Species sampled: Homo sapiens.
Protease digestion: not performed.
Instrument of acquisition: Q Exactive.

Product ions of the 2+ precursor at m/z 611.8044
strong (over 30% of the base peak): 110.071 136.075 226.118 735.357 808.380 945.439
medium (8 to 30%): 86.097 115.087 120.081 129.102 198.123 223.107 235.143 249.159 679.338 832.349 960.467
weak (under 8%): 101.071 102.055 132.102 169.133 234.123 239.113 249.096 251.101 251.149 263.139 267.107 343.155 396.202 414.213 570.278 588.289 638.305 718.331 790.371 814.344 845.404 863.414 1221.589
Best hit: VYPQPGMQRF - highly likely
Molecular formula: C56H83N15O14S | Mass error: -1.8 ppm | Share of listed intensity explained: 38% | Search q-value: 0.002 | Protein match: BAG family molecular chaperone regulator 3 (BAG3, O95817) | Protein positions: 113-122 | Measured neutral mass: 1221.594 Da
Annotation:
* 735.357 = y6
* 136.075 = Y immonium
* 960.467 = y8
* 235.143 = a2
* 120.081 = F immonium
* 101.071 = Q immonium
* 718.331 = y6-NH3
* 863.414 = y7
* 638.305 = y5
* 263.139 = b2
* 570.278 = int PGMQR